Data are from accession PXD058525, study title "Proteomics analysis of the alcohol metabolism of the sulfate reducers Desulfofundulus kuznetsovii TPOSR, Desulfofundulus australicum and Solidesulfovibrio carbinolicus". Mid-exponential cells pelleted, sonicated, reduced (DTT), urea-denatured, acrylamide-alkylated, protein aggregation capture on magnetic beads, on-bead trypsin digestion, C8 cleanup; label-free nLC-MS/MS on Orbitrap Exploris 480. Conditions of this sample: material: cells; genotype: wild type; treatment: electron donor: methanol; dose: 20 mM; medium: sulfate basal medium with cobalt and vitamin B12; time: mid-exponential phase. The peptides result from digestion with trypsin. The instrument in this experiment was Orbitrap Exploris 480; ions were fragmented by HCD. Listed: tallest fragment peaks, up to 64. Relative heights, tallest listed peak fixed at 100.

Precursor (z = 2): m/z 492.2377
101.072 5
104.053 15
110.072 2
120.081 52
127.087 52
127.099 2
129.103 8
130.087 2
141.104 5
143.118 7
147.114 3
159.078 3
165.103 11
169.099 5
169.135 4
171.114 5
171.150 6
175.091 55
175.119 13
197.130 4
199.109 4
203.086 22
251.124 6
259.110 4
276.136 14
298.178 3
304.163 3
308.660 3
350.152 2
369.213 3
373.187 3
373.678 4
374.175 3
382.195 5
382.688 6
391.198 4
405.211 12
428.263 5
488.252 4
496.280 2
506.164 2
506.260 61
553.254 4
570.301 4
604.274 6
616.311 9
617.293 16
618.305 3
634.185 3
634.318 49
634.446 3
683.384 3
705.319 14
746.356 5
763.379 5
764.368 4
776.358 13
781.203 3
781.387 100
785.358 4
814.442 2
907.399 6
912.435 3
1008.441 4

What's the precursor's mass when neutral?
Multiplying (m/z − 1.00728) by 2 gives a neutral mass of 982.461 Da.

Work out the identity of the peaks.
{"175.119": "y1", "304.163": "y2", "405.211": "y3", "506.260": "y4", "634.318": "y5", "781.387": "y6", "391.198": "y6^2", "912.435": "y7", "203.086": "b2", "350.152": "b3", "488.252": "y4-H2O", "616.311": "y5-H2O", "617.293": "y5-NH3", "308.660": "y5-H2O^2", "763.379": "y6-H2O", "764.368": "y6-NH3", "382.195": "y6-H2O^2", "382.688": "y6-NH3^2", "175.091": "a2", "276.136": "int. FQ", "101.072": "Imm-Q", "104.053": "Imm-M", "120.081": "Imm-F"}

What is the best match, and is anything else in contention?
AMFQTTER
Probability: 0.99
Competing matches: none

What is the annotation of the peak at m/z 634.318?
The peak at m/z 634.318 belongs to y5, i.e. the last 5 residues (QTTER), charge 1+.